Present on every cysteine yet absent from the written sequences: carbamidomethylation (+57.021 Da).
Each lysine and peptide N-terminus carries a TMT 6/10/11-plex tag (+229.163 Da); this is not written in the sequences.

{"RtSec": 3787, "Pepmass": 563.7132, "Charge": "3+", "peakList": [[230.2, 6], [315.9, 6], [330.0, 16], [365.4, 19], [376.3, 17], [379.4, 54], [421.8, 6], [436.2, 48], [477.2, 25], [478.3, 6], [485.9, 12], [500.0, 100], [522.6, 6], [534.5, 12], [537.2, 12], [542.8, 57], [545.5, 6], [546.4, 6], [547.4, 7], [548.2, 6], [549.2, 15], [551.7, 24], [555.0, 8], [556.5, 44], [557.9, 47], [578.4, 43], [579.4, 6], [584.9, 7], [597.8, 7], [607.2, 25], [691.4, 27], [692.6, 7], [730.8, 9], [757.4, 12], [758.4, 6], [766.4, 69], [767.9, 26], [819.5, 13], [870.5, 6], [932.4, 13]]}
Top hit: KAVIQLTTK
Match confidence: 0.99
Chemical formula: C69[13C]12H144N15[15N]3O19
Theoretical neutral mass: 1688.1169 Da
Error: +0.5 ppm
Cleavages seen: 8 of 8
Source protein: Protein HID1 (HID1, Q8IV36)
Position in protein: 12-20
Protein's organism: Homo sapiens
Fragment assignments: 330.0 b2++, 376.3 y1, 379.4 b3++, 436.2 b4++, 477.2 y2, 478.3 y2 M+1, 500.0 b5++, 547.4 b6-H2O++, 551.7 y8++, 556.5 b6++, 557.9 parent-H2O+++, 578.4 y3, 579.4 y3 M+1, 597.8 b7-H2O++, 607.2 b7++, 691.4 y4, 692.6 y4 M+1, 757.4 b3, 758.4 b3 M+1, 819.5 y5, 870.5 b4, 932.4 y6

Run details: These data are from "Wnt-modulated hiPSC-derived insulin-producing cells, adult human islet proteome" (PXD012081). The origin of the sample is Homo sapiens. The sample: run type: fraction series; material: hiPSC-derived pancreatic endocrine cells and adult pancreatic islets (mixed in TMT pool); extract: basic pH reversed-phase peptide fraction. The peptides result from digestion with trypsin. Peptides were fragmented with CID and the spectra were recorded on Orbitrap Fusion. Low-resolution MS/MS; allow 0.5 m/z on fragment masses.